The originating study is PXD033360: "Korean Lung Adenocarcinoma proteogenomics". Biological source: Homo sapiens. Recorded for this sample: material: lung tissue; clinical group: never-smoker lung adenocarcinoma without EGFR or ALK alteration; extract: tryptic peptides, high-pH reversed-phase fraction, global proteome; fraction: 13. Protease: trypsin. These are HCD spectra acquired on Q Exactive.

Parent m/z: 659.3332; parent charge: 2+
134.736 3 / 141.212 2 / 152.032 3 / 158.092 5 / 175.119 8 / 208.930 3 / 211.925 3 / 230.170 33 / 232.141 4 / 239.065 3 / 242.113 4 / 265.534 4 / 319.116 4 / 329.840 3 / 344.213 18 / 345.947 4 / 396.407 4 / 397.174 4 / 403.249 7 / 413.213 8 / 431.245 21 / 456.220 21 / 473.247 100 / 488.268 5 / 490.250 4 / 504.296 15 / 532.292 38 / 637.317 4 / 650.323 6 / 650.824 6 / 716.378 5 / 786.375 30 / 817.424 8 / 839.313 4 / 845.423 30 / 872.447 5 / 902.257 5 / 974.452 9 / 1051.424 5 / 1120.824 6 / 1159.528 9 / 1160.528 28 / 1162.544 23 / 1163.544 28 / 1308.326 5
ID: [TMT6plex]-NSTPSEPGSGR
Estimated confidence: very high, 99%
Alternatives: n/a
Calculated mass: 1316.6523 Da; Mass error: -0.4 ppm; Intensity explained: 67%; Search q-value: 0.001; From protein: Hepatoma-derived growth factor (HDGF, P51858); Location: 198-208
Marked peaks:
158.092 → y1-NH3
175.119 → y1
230.170 → cleaved tag
232.141 → y2
242.113 → int. PGS
344.213 → b1
403.249 → a2
431.245 → b2
456.220 → y5-NH3
473.247 → y5
504.296 → a3
532.292 → b3
650.323 → precursor-H2O++
650.824 → precursor-NH3++
716.378 → b5
786.375 → y8
817.424 → a6
845.423 → b6
974.452 → y10